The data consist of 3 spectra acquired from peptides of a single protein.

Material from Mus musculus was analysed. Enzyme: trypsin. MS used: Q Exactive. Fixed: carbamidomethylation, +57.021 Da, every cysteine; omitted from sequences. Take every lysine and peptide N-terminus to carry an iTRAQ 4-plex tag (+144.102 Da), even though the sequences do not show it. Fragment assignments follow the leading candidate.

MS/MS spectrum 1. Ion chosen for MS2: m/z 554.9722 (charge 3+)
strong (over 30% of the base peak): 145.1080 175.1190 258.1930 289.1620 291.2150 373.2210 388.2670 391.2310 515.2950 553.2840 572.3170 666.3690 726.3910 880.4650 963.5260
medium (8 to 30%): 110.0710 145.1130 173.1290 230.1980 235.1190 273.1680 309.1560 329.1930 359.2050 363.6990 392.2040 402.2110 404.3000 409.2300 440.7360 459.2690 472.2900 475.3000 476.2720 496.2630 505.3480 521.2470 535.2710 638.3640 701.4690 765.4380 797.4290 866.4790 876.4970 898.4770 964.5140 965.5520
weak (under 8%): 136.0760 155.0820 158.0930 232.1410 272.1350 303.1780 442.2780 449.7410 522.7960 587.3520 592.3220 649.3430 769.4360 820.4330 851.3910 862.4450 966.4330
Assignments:
m/z 110.0710: imm H
m/z 145.1080: whole tag
m/z 155.0820: internal GP
m/z 158.0930: y1-NH3
m/z 175.1190: y1
m/z 235.1190: internal PH
m/z 273.1680: b1
m/z 392.2040: y3-NH3
m/z 402.2110: b2
m/z 409.2300: y3
m/z 496.2630: y4
m/z 515.2950: b3
m/z 535.2710: y5-H2O
m/z 553.2840: y5
m/z 572.3170: b4
m/z 649.3430: y6-NH3
m/z 666.3690: y6
m/z 726.3910: b6
m/z 765.4380: y7
m/z 769.4360: a7
m/z 797.4290: b7
m/z 866.4790: y8
m/z 880.4650: b8-H2O
m/z 898.4770: b8
Interpretation: QELGPGATVLGSPHR, 99%

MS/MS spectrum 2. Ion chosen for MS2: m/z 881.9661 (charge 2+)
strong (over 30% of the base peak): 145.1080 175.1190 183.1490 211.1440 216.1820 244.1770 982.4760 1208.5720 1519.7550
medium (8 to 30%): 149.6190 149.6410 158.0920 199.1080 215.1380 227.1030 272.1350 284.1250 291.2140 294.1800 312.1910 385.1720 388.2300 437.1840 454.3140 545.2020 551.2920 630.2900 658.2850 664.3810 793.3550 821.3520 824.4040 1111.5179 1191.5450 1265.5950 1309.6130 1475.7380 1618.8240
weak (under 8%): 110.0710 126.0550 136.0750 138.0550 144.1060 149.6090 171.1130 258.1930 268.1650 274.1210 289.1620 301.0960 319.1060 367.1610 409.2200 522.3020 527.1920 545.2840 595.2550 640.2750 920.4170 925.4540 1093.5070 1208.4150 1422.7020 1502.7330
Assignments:
m/z 136.0750: imm Y
m/z 145.1080: whole tag
m/z 158.0920: y1-NH3
m/z 171.1130: internal TP-CO
m/z 175.1190: y1
m/z 183.1490: internal PL-CO
m/z 199.1080: internal TP
m/z 211.1440: internal PL
m/z 215.1380: internal LT
m/z 216.1820: a1
m/z 227.1030: internal PE
m/z 244.1770: b1
m/z 272.1350: y2-NH3
m/z 274.1210: internal CL
m/z 284.1250: internal PEG
m/z 289.1620: y2
m/z 294.1800: internal PLT-H2O
m/z 301.0960: internal GTC-H2O
m/z 312.1910: internal PLT
m/z 319.1060: internal GTC
m/z 385.1720: internal TPEG
m/z 388.2300: y3
m/z 437.1840: internal CLY
m/z 454.3140: b3
m/z 545.2020: internal PEGTC
m/z 551.2920: y4
m/z 658.2850: internal PEGTCL
m/z 664.3810: y5
m/z 824.4040: y6
m/z 925.4540: y7
m/z 982.4760: y8
m/z 1093.5070: y9-H2O
m/z 1111.5179: y9
m/z 1191.5450: y10-NH3
m/z 1208.5720: y10
m/z 1309.6130: y11
m/z 1422.7020: y12
m/z 1502.7330: y13-NH3
m/z 1519.7550: y13
Interpretation: VPLTPEGTCLYVNR, 99%

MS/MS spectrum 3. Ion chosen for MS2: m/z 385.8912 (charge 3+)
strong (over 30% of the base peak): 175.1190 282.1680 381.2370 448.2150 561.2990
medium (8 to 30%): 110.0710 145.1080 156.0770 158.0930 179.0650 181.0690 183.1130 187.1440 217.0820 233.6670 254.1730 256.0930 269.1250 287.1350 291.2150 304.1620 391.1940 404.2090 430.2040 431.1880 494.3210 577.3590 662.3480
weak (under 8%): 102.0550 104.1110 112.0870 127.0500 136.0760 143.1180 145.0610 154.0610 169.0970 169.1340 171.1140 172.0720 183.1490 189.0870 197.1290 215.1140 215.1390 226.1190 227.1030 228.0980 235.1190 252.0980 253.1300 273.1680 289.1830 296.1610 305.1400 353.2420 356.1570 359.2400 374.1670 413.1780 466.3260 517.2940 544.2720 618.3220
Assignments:
m/z 102.0550: imm E
m/z 110.0710: imm H
m/z 112.0870: imm R-NH3
m/z 127.0500: internal GS-H2O
m/z 143.1180: internal LG-CO
m/z 145.0610: internal GS
m/z 145.1080: whole tag
m/z 158.0930: y1-NH3
m/z 171.1140: internal LG
m/z 175.1190: y1
m/z 187.1440: internal IT-CO
m/z 189.0870: internal SE-CO
m/z 197.1290: internal IT-H2O
m/z 215.1390: internal IT
m/z 217.0820: internal SE
m/z 254.1730: a1
m/z 282.1680: b1
m/z 287.1350: y2-NH3
m/z 289.1830: b4-H2O++
m/z 304.1620: y2
m/z 353.2420: a2
m/z 374.1670: y3-NH3
m/z 381.2370: b2
m/z 391.1940: y3
m/z 430.2040: y4-H2O
m/z 431.1880: y4-NH3
m/z 448.2150: y4
m/z 466.3260: a3
m/z 494.3210: b3
m/z 544.2720: y5-NH3
m/z 561.2990: y5
m/z 577.3590: b4-H2O
m/z 662.3480: y6
Interpretation: HVITLGSER, 99%

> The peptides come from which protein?
Actin-like 11 (Actl11, Q9D5V1).

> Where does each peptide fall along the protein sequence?
VPLTPEGTCLYVNR (736-749), HVITLGSER (1084-1092), QELGPGATVLGSPHR (1153-1167).

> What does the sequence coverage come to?
Residue count: 38 covered of 1207 total (3%).